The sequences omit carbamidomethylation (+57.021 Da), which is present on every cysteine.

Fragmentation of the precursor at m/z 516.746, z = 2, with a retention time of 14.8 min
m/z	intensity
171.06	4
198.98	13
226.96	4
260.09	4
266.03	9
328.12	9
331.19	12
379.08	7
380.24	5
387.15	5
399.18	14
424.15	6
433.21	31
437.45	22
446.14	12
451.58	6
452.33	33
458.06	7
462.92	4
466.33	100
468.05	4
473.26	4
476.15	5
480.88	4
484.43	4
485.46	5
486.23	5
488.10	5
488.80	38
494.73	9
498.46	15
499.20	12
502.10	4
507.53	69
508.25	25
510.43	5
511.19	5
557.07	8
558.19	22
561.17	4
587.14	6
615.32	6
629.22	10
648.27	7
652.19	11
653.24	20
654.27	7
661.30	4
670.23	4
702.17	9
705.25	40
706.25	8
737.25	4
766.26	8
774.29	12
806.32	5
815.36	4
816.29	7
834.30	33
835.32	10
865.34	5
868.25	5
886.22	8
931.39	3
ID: PETGSDDAIK
Reliability: 0.98
Formula: C42H69N11O19 | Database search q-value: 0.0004 | Termini: one end was not made by the enzyme
Assigned peaks:
198.98 → a2
226.96 → b2
260.09 → y2
328.12 → b3
331.19 → y3
446.14 → y4
507.53 → precursor-H2O^2
561.17 → y5
587.14 → b6
648.27 → y6
702.17 → b7
705.25 → y7
706.25 → y7 isotope
806.32 → y8
868.25 → b9-H2O
886.22 → b9

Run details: The sample: run type: standard; material: synthetic tryptic peptide pool. Tandem mass spectra were obtained on Orbitrap Fusion ETD by means of CID fragmentation. The fragment scans are low resolution (about ±0.5 m/z). Source: synthetic peptides.